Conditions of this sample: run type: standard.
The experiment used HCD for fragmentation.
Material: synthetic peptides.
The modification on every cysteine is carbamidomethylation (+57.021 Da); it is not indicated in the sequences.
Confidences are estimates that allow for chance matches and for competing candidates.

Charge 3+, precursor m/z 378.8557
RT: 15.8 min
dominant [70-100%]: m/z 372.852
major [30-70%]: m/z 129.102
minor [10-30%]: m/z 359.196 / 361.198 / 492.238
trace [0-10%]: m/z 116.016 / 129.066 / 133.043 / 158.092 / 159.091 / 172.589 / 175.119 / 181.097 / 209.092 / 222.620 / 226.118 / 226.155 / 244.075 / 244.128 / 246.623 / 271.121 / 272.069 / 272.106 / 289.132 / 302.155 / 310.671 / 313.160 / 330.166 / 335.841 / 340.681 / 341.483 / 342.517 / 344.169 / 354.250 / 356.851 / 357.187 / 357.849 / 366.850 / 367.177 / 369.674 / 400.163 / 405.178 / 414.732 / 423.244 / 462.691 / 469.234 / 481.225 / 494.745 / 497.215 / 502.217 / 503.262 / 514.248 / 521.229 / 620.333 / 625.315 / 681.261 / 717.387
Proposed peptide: ECKPKMWR - 99%
Modified residues: only the fixed ones
Calculated mass: 1133.5474 Da
Cleavages seen: 7 of 7
Neutral mass: 1133.545 Da
Order taken from the database: none
Peak labels: y1 (175.119), y2 (361.198), y3 (492.238), y3++ (246.623), y4 (620.333), y4++ (310.671), y5 (717.387), y5++ (359.196), y6++ (423.244), y7++ (503.262), y7+++ (335.841), y1-NH3 (158.092), y2-NH3 (344.169), y2-NH3++ (172.589), y4-NH3++ (302.155), y6-NH3++ (414.732), y7-NH3++ (494.745), b2-H2O (272.069), b3-H2O (400.163), b4-H2O (497.215), b5-H2O (625.315), b5-H2O++ (313.160), precursor-H2O+++ (372.852), int KP (226.155), int CK (289.132), int KPK (354.250), imm(C(cam)) (133.043), imm(W) (159.091)